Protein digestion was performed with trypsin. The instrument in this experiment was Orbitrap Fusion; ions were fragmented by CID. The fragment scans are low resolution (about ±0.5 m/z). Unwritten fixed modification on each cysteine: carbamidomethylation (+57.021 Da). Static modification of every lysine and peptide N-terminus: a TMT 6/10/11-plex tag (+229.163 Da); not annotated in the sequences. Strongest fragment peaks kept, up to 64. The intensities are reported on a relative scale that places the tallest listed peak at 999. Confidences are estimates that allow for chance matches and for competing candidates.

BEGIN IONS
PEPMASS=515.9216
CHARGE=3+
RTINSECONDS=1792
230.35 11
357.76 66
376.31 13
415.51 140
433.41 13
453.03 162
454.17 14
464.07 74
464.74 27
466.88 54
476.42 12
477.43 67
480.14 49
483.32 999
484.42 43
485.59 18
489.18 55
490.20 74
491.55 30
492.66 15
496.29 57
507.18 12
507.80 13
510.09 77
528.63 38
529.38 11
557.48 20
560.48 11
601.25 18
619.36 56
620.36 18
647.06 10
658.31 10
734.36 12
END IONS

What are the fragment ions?
490.20 y3+, 619.36 y4+, 528.63 b6++, 357.76 b4-H3PO4++, 415.51 b5-H3PO4++, 480.14 b6-H3PO4++, 483.32 p-H3PO4+++, 510.09 p-H2O+++, 620.36 y4+ M+1

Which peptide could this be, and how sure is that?
RVCS(+79.97)DEGGK, 99%

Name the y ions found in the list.
y3 and y4.